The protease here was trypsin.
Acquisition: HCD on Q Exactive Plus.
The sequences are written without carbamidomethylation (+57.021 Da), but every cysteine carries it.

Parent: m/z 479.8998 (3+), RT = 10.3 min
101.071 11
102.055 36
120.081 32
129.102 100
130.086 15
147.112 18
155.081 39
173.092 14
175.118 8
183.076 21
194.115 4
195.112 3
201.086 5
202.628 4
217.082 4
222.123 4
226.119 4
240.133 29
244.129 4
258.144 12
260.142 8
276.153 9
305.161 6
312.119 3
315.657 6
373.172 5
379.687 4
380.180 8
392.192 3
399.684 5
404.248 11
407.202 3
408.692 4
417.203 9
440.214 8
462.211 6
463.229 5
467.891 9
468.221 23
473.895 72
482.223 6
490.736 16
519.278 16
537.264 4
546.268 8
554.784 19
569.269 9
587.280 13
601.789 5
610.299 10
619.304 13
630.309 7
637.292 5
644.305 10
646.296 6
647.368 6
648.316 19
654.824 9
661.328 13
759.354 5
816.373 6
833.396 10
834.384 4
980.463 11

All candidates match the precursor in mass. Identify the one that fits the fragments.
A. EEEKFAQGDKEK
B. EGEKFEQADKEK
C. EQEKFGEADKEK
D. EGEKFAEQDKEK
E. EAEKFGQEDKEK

EAEKFGQEDKEK, choice E. Per candidate, the matched b and y ions number 8 for A, 8 for B, 8 for C, 8 for D and 16 for E.

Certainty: confident
Interpreted peaks: Q immonium = 101.071, a1 = 102.055, F immonium = 120.081, y1-H2O = 129.102, y1-NH3 = 130.086, y1 = 147.112, a2 = 173.092, b2-H2O = 183.076, y3-NH3(2+) = 194.115, b2 = 201.086, y3(2+) = 202.628, internal-DK = 244.129, y2-H2O = 258.144, y4(2+) = 260.142, y2 = 276.153, b3-H2O = 312.119, y5-H2O(2+) = 315.657, internal-EDK = 373.172, y6-H2O(2+) = 379.687, y6-NH3(2+) = 380.180, y3 = 404.248, y7-NH3(2+) = 408.692, y7(2+) = 417.203, b4-H2O = 440.214, p-H2O(3+) = 473.895, y8-NH3(2+) = 482.223, y8(2+) = 490.736, y4 = 519.278, y9-NH3(2+) = 546.268, y9(2+) = 554.784, b5-H2O = 587.280, y10-H2O(2+) = 610.299, y10(2+) = 619.304, y5-H2O = 630.309, b11-H2O(2+) = 637.292, b6-H2O = 644.305, b11(2+) = 646.296, y5 = 648.316, y11(2+) = 654.824, y6-NH3 = 759.354, y7-NH3 = 816.373, y7 = 833.396, y8 = 980.463